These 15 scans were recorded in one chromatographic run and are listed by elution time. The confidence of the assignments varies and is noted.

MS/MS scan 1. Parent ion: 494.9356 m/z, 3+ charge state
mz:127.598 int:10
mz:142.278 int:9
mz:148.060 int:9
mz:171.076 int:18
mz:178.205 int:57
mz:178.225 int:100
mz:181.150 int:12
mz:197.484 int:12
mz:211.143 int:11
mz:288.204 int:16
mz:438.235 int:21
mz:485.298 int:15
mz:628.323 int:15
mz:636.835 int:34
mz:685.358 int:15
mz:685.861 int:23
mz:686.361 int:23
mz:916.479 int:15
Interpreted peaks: 288.204 -> y2+, 636.835 -> y10++, 685.358 -> y11++, 211.143 -> b2+, 628.323 -> y10-NH3++, 685.861 -> y11++ 13C, 686.361 -> y11++ 13C2
Possible sequences:
- IPPDSEK(+114.04)SNLIR, probability 0.90
Formula: C63H107N19O22
Protein: Vigilin (HDLBP, Q00341)

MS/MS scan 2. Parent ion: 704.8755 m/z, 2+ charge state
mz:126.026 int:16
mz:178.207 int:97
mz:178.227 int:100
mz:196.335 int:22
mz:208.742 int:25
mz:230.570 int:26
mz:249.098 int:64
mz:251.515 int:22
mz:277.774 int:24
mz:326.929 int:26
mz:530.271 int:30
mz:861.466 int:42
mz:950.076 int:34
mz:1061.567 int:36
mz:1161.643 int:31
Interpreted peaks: 861.466 -> y6+, 1061.567 -> y8+, 249.098 -> b2+, 530.271 -> b5-H2O+
Possible sequences:
- (-17.03)-QHVSIIEK(+114.04)ETK, probability 0.55
- (-17.03)-QHVSIIEKETK(+114.04), probability 0.30
Protein: Lanosterol 14-alpha demethylase (CYP51A1, Q16850)

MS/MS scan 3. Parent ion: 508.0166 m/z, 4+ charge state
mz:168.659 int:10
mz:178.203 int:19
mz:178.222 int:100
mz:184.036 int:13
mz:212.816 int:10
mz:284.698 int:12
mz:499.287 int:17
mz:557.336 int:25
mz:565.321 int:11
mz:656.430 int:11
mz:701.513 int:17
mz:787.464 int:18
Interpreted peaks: 787.464 -> y6+, 557.336 -> y9++
Possible sequences:
- SAEEEAADLPTKPTK(+114.04)ISK, probability 0.50
- SAEEEAADLPTKPTKISK(+114.04), probability 0.05

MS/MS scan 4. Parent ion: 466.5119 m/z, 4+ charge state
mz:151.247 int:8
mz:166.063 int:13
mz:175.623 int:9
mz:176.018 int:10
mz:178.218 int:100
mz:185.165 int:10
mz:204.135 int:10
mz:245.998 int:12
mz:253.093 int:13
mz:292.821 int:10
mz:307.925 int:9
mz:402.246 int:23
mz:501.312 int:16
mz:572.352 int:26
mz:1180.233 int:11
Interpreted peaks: 402.246 -> y3+, 501.312 -> y4+, 572.352 -> y5+
Possible sequences:
- K(+114.04)KPFVYTQGQAVLNR, probability 0.30
- KK(+114.04)PFVYTQGQAVLNR, probability 0.30

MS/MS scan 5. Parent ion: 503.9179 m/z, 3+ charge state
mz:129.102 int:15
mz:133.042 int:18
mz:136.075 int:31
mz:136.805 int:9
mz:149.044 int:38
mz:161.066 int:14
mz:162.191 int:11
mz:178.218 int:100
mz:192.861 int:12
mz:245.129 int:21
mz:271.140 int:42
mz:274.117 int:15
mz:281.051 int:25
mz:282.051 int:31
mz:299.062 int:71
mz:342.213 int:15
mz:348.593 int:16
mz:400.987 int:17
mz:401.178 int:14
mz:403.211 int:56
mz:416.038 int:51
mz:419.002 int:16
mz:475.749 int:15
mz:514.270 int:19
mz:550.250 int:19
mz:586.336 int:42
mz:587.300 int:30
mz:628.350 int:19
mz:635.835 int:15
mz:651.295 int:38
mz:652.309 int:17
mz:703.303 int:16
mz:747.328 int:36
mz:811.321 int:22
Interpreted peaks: 403.211 -> y3+, 550.250 -> y4+, 651.295 -> y5+, 811.321 -> y6+, 342.213 -> b2+, 586.336 -> b4+, 587.300 -> y5-CH4SO+, 747.328 -> y6-CH4SO+, 133.042 -> immonium C(cam)
Possible sequences:
- VK(+114.04)PFIC(+57.02)TM(+15.99)PMR, probability 0.98
Formula: C65H108N18O17S3
Protein: Cilia- and flagella-associated protein 20 (CFAP20, Q9Y6A4)

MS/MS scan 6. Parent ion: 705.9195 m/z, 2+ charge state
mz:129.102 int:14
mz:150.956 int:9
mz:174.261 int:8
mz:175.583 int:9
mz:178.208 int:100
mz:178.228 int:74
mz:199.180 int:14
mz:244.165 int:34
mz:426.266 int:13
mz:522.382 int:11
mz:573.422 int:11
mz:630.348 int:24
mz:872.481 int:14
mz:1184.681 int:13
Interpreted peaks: 244.165 -> y2+, 630.348 -> y6+, 872.481 -> y7+, 1184.681 -> y10+, 426.266 -> b4+, 129.102 -> y1-H2O+, 199.180 -> a2+
Possible sequences:
- IIQALK(+114.04)GTIDPK, probability 0.90
Formula: C63H111N17O19
Protein: Importin-8 (IPO8, O15397)

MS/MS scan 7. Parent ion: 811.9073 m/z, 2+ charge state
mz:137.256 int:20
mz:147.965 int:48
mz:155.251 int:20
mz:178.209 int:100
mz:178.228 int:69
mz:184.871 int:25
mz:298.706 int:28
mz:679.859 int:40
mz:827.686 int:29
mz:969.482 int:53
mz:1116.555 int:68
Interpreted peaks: 969.482 -> y9+, 1116.555 -> y10+, 679.859 -> y11++
Possible sequences:
- YTK(+114.04)FSDSYASVIK, probability 0.90
Formula: C74H111N17O24
Protein: CTP synthase 1 (CTPS1, P17812)

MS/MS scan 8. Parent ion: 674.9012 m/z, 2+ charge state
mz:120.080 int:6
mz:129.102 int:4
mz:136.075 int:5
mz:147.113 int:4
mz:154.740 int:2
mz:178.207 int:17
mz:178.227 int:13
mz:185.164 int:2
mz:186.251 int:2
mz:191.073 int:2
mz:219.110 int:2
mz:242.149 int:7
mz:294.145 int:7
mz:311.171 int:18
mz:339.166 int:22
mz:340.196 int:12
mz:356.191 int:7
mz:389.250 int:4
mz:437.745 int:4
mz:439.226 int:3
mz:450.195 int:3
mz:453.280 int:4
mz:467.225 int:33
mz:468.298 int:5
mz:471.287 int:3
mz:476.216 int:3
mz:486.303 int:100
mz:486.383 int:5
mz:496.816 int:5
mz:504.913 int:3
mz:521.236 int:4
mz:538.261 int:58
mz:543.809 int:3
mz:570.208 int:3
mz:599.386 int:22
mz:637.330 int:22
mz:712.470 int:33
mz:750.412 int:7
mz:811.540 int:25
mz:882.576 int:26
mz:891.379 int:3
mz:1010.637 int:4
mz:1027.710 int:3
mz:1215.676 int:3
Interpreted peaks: 147.113 -> y1+, 389.250 -> y2+, 486.303 -> b5+, 129.102 -> y1-H2O+, 340.196 -> b4-H2O+, 468.298 -> b5-H2O+, 120.080 -> immonium F
Possible sequences:
- KGTAKVDFLK(+114.04)K, probability 0.65
- KGTAKVDFLKK(+114.04), probability 0.20
Protein: Leucine--tRNA ligase, cytoplasmic (LARS1, Q9P2J5)

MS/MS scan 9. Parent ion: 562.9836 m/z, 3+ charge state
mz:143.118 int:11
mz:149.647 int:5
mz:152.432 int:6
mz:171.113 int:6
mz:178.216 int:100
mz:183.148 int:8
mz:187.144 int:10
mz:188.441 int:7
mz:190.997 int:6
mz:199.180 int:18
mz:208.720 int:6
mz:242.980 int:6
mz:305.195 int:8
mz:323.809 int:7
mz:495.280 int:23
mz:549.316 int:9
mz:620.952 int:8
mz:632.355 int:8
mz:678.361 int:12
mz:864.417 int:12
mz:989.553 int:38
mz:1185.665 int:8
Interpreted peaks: 989.553 -> y7+, 495.280 -> y7++, 1185.665 -> y9+, 171.113 -> b2+, 143.118 -> a2+
Possible sequences:
- AVVMTPVPLFSK(+114.04)QR, probability 0.90
Formula: C76H127N21O20S
Protein: Cyclin-G-associated kinase (GAK, O14976)

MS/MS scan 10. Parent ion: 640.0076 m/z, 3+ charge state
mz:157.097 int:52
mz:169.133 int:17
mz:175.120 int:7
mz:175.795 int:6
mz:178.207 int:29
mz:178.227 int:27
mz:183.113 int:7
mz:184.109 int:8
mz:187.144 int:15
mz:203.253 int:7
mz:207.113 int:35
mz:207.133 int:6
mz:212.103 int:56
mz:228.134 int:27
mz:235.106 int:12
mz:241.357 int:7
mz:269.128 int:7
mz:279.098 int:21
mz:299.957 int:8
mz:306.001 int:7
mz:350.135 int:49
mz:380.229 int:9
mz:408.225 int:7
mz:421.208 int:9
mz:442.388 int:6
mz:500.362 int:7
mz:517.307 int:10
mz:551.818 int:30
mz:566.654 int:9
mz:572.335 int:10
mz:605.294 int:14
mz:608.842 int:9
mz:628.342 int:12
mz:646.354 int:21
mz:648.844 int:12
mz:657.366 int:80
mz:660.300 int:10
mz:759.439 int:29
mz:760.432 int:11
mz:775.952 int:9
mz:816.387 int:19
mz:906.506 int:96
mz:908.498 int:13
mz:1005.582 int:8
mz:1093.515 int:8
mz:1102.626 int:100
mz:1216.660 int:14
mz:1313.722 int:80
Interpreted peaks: 517.307 -> y3+, 646.354 -> y4+, 759.439 -> y5+, 906.506 -> y6+, 1005.582 -> y7+, 1102.626 -> y8+, 551.818 -> y8++, 1216.660 -> y9+, 608.842 -> y9++, 1313.722 -> y10+, 657.366 -> y10++, 157.097 -> b2+, 228.134 -> b3+, 605.294 -> b6+, 816.387 -> b8+, 628.342 -> y4-H2O+, 648.844 -> y10-NH3++, 184.109 -> PN-CO internal, 207.113 -> AY-CO internal, 212.103 -> PN internal, 235.106 -> AY internal, 279.098 -> YD internal, 350.135 -> AYD internal, 408.225 -> VPNP internal
Possible sequences:
- GVAYDVPNPVFLEQK(+114.04)K, probability 0.95
Formula: C88H136N22O26
Protein: Lanosterol 14-alpha demethylase (CYP51A1, Q16850)

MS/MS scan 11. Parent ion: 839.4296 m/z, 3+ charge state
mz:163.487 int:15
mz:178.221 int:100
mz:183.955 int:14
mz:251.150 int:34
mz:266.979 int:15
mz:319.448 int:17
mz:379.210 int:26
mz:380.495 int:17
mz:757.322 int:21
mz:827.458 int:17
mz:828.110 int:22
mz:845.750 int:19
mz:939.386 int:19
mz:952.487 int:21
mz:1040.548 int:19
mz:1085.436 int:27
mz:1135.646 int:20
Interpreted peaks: 1085.436 -> y8+, 757.322 -> y10++, 251.150 -> b2+, 379.210 -> b3+
Possible sequences:
- LHQLLALTLWK(+114.04)EQNYC(+57.02)ESR, probability 0.60

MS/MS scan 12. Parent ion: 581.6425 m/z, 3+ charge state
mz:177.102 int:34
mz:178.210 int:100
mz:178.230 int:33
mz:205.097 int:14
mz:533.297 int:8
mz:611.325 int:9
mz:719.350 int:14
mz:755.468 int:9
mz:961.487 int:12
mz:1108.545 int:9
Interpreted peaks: 533.297 -> y5+, 719.350 -> y7+, 961.487 -> y8+, 1108.545 -> y9+, 611.325 -> y10++, 205.097 -> b2+, 177.102 -> a2+
Possible sequences:
- GFGFILFK(+114.04)DAASVEK, probability 0.90
Formula: C82H123N19O23
Protein: Heterogeneous nuclear ribonucleoprotein A/B (HNRNPAB, Q99729)

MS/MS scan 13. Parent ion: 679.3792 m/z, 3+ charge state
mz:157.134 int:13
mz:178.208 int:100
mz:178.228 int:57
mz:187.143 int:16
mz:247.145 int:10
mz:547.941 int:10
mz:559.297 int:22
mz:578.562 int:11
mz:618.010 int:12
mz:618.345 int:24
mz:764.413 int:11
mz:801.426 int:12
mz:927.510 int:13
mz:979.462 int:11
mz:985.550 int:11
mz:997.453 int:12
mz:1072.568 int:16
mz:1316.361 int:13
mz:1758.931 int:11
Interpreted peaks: 559.297 -> y6+, 801.426 -> y7+, 985.550 -> y9+, 1072.568 -> y10+, 618.010 -> y17+++, 157.134 -> a2+, 618.345 -> y17+++ 13C
Possible sequences:
- ALPELQQALSALK(+114.04)QAGGAR, probability 0.60

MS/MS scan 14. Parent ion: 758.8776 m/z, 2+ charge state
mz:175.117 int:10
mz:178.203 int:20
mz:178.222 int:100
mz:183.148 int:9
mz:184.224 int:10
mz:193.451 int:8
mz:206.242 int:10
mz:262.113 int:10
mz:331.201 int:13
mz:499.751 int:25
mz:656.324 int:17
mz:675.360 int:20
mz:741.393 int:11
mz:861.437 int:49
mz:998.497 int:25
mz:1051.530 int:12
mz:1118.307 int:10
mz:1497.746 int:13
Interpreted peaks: 175.117 -> y1+, 675.360 -> y5+, 861.437 -> y6+, 998.497 -> y7+, 499.751 -> y7++, 656.324 -> b5+
Possible sequences:
- (-17.03)-QFLFHWTVNWR, probability 0.90
Formula: C76H97N19O15
Protein: Dol-P-Man:Man(5)GlcNAc(2)-PP-Dol alpha-1,3-mannosyltransferase (ALG3, Q92685)

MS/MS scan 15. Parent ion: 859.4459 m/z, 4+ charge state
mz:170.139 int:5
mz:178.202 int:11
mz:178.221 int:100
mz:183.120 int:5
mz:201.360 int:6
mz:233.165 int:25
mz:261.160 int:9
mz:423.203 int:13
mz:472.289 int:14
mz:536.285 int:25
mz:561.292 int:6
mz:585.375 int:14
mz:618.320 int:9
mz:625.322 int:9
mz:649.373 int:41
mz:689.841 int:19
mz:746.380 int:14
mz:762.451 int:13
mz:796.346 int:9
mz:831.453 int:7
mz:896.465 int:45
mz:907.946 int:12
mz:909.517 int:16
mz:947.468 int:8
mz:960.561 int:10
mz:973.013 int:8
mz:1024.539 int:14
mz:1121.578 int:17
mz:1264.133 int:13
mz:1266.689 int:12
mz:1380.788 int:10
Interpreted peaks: 423.203 -> y3+, 536.285 -> y4+, 649.373 -> y5+, 762.451 -> y6+, 909.517 -> y7+, 1024.539 -> y8+, 1266.689 -> y9+, 261.160 -> b2+, 896.465 -> b8+, 1121.578 -> b10+, 561.292 -> b10++, 625.322 -> b11++, 689.841 -> b12++, 746.380 -> b13++, 472.289 -> y4-CH4SO+, 585.375 -> y5-CH4SO+, 233.165 -> a2+
Possible sequences:
- FLAQLHGEPQQELLQC(+57.02)YLK(+114.04)DFILLTM(+15.99)R, probability 0.99
Formula: C155H244N40O44S2
Protein: E3 ubiquitin-protein ligase RNF213 (RNF213, Q63HN8)

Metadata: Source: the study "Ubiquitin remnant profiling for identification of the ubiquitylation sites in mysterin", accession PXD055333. The material is from Homo sapiens. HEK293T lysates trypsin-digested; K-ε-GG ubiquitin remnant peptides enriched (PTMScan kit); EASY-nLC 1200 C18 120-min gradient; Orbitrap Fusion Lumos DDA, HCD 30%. Sample conditions: strain: HEK293T; material: cells; genotype: mysterin RING finger and RZ finger mutant (H4014N/H4509A) overexpression; extract: K-ε-GG ubiquitin remnant peptide enrichment. enzyme=trypsin. The spectra come from Orbitrap Fusion Lumos, and fragmentation was by HCD.